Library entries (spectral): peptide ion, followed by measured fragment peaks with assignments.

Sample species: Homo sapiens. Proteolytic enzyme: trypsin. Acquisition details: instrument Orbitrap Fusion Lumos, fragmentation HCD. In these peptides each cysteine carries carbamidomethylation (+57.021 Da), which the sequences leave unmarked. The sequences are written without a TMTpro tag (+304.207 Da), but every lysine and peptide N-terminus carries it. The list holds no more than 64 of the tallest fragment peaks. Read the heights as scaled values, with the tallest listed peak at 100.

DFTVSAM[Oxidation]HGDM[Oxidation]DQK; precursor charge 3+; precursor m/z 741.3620
Mz 110.071 Int 21 imm. H
Mz 178.403 Int 7
Mz 178.410 Int 53
Mz 230.170 Int 8
Mz 305.214 Int 6 tag ion
Mz 375.211 Int 5
Mz 388.288 Int 4
Mz 418.727 Int 12
Mz 420.241 Int 15 b1
Mz 427.733 Int 5
Mz 451.320 Int 17 y1
Mz 454.246 Int 7
Mz 543.778 Int 16 y7-CH4SO++
Mz 559.302 Int 6
Mz 562.352 Int 6 y2-NH3
Mz 567.310 Int 6 b2
Mz 573.299 Int 7
Mz 575.778 Int 17 y7++
Mz 579.378 Int 22 y2
Mz 585.297 Int 4
Mz 601.810 Int 5
Mz 605.298 Int 4 b8++
Mz 617.296 Int 5
Mz 659.323 Int 12
Mz 668.358 Int 17 b3
Mz 691.322 Int 9 b10++
Mz 692.693 Int 9
Mz 694.405 Int 11 y3
Mz 698.696 Int 61
Mz 714.025 Int 14
Mz 720.029 Int 100 p-CH4SO+++
Mz 726.391 Int 5
Mz 735.359 Int 5 p-H2O+++
Mz 739.432 Int 4 a4
Mz 749.414 Int 4 b4-H2O
Mz 758.355 Int 7
Mz 767.426 Int 18 b4
Mz 777.442 Int 11 y4-CH4SO
Mz 790.354 Int 8
Mz 836.447 Int 8 b5-H2O
Mz 841.441 Int 5 y4
Mz 854.458 Int 16 b5
Mz 892.469 Int 11 y5-CH4SO
Mz 907.484 Int 10 b6-H2O
Mz 925.495 Int 23 b6
Mz 949.491 Int 32 y6-CH4SO
Mz 956.466 Int 6 y5
Mz 960.972 Int 4
Mz 966.974 Int 9
Mz 968.978 Int 10
Mz 992.472 Int 4
Mz 998.973 Int 8
Mz 999.472 Int 14
Mz 1000.977 Int 13
Mz 1001.980 Int 17
Mz 1008.531 Int 26 b7-CH4SO
Mz 1013.488 Int 19 y6
Mz 1031.471 Int 6
Mz 1032.976 Int 4
Mz 1033.979 Int 4
Mz 1072.529 Int 18 b7
Mz 1086.549 Int 9 y7-CH4SO
Mz 1150.546 Int 5 y7
Mz 1327.658 Int 4
Posterior probability: 0.99

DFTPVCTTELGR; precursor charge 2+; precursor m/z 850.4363
Mz 149.481 Int 7
Mz 149.490 Int 9
Mz 149.496 Int 8
Mz 149.500 Int 9
Mz 149.506 Int 9
Mz 149.510 Int 9
Mz 149.515 Int 17
Mz 149.520 Int 17
Mz 149.526 Int 31
Mz 149.531 Int 26
Mz 149.536 Int 40
Mz 149.541 Int 82
Mz 149.547 Int 68
Mz 149.552 Int 27
Mz 149.557 Int 33
Mz 149.563 Int 25
Mz 149.567 Int 17
Mz 149.573 Int 16
Mz 149.577 Int 7
Mz 149.582 Int 11
Mz 149.587 Int 7
Mz 149.592 Int 9
Mz 149.598 Int 7
Mz 149.602 Int 6
Mz 149.608 Int 7
Mz 149.617 Int 6
Mz 175.119 Int 12 y1
Mz 178.410 Int 37
Mz 230.170 Int 10
Mz 345.224 Int 23 y3
Mz 420.242 Int 38 b1
Mz 567.310 Int 19 b2
Mz 668.358 Int 40 b3
Mz 782.386 Int 7
Mz 786.410 Int 8
Mz 804.933 Int 7
Mz 828.424 Int 25
Mz 836.393 Int 8 y7
Mz 841.432 Int 15 p-H2O++
Mz 864.479 Int 23 b5
Mz 895.471 Int 8
Mz 982.502 Int 7
Mz 1024.511 Int 8 b6
Mz 1032.514 Int 59 y9
Mz 1133.562 Int 17 y10
Mz 1236.606 Int 7
Mz 1280.631 Int 90 y11
Mz 1355.649 Int 12 b9
Mz 1395.658 Int 10
Mz 1467.693 Int 8
Mz 1470.702 Int 14
Mz 1494.704 Int 7
Mz 1495.701 Int 8
Mz 1500.721 Int 6
Mz 1521.707 Int 15
Mz 1524.719 Int 7
Mz 1525.730 Int 9
Mz 1527.725 Int 14
Mz 1537.732 Int 19
Mz 1538.729 Int 75
Mz 1539.730 Int 94
Mz 1542.740 Int 60
Mz 1543.744 Int 64
Mz 1544.747 Int 100
Posterior probability: 0.99

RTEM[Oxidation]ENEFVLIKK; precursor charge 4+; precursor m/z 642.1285
Mz 178.405 Int 19
Mz 178.411 Int 20
Mz 230.170 Int 7
Mz 305.214 Int 3 tag ion
Mz 332.209 Int 3
Mz 346.207 Int 3 b3++
Mz 388.288 Int 3
Mz 404.283 Int 3
Mz 442.315 Int 5 y2++
Mz 451.320 Int 14 y1
Mz 498.857 Int 7 y3++
Mz 555.400 Int 11 y4++
Mz 573.789 Int 6
Mz 597.274 Int 2 b7-NH3++
Mz 604.619 Int 5
Mz 604.870 Int 10
Mz 604.934 Int 5 y5++
Mz 605.789 Int 6 b7++
Mz 621.876 Int 3
Mz 622.125 Int 3
Mz 626.128 Int 43 p-CH4SO++++
Mz 626.379 Int 100 p-CH4SO++++ M+1
Mz 626.630 Int 55 p-CH4SO++++ M+2
Mz 637.626 Int 2 p-H2O++++
Mz 637.875 Int 3 p-NH3++++
Mz 638.623 Int 2
Mz 647.324 Int 6
Mz 678.468 Int 6 y6++
Mz 679.323 Int 9 b8++
Mz 684.397 Int 2
Mz 696.858 Int 8
Mz 706.065 Int 3
Mz 726.498 Int 3
Mz 728.857 Int 9 b9++
Mz 752.779 Int 2
Mz 753.400 Int 4
Mz 753.901 Int 6
Mz 758.114 Int 3
Mz 758.449 Int 5
Mz 775.450 Int 3
Mz 779.781 Int 3
Mz 780.460 Int 3
Mz 780.794 Int 10
Mz 781.125 Int 21
Mz 785.398 Int 6 b10++
Mz 796.782 Int 2
Mz 802.126 Int 8
Mz 802.459 Int 17
Mz 812.458 Int 2
Mz 833.513 Int 3
Mz 880.549 Int 2
Mz 883.623 Int 2 y2
Mz 1086.111 Int 2
Mz 1090.116 Int 2
Mz 1090.616 Int 4
Mz 1094.124 Int 4
Mz 1122.612 Int 4
Mz 1122.694 Int 5
Mz 1123.690 Int 5
Mz 1126.124 Int 3
Mz 1126.703 Int 4
Mz 1127.705 Int 12
Mz 1392.709 Int 3 b9-CH4SO
Mz 1505.796 Int 3 b10-CH4SO
Posterior probability: 0.99

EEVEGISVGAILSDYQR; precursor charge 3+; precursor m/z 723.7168
Mz 120.081 Int 8
Mz 136.076 Int 3 imm. Y
Mz 143.118 Int 5
Mz 157.097 Int 3 int. VG
Mz 159.113 Int 11 int. SV-CO
Mz 166.053 Int 5
Mz 175.119 Int 13 y1
Mz 178.403 Int 3
Mz 178.409 Int 100
Mz 183.112 Int 6 int. IS-H2O
Mz 187.071 Int 5 int. EG
Mz 187.107 Int 5 int. SV
Mz 201.123 Int 4 int. IS
Mz 240.134 Int 19 int. GIS-H2O
Mz 242.149 Int 3 int. GAI
Mz 244.129 Int 11 int. SVG
Mz 258.145 Int 4 int. GIS
Mz 286.151 Int 4 y2-NH3
Mz 292.128 Int 3 int. YQ
Mz 303.177 Int 4 y2
Mz 315.166 Int 5 int. SVGA
Mz 331.688 Int 4
Mz 351.166 Int 5
Mz 369.177 Int 5
Mz 387.204 Int 3
Mz 396.209 Int 8
Mz 424.720 Int 10
Mz 428.213 Int 3
Mz 434.257 Int 7 b1
Mz 451.320 Int 4
Mz 466.241 Int 37 y3
Mz 481.262 Int 10
Mz 515.773 Int 12
Mz 524.778 Int 18
Mz 551.310 Int 6
Mz 552.369 Int 5
Mz 563.300 Int 25 b2
Mz 565.808 Int 6
Mz 581.268 Int 15 y4
Mz 602.823 Int 6
Mz 615.346 Int 3
Mz 634.374 Int 4 a3
Mz 644.358 Int 5 b3-H2O
Mz 662.368 Int 39 b3
Mz 668.300 Int 44 y5
Mz 781.383 Int 51 y6
Mz 791.411 Int 44 b4
Mz 830.422 Int 3 b5-H2O
Mz 848.432 Int 98 b5
Mz 894.468 Int 26 y7
Mz 928.441 Int 7
Mz 933.522 Int 5 a6
Mz 961.516 Int 25 b6
Mz 965.505 Int 18 y8
Mz 971.487 Int 5
Mz 1004.517 Int 3 y9-H2O
Mz 1022.526 Int 71 y9
Mz 1030.538 Int 39 b7-H2O
Mz 1048.548 Int 13 b7
Mz 1121.594 Int 11 y10
Mz 1204.638 Int 4 b9
Mz 1208.626 Int 15 y11
Mz 1275.676 Int 7 b10
Mz 1821.032 Int 3
Posterior probability: 0.99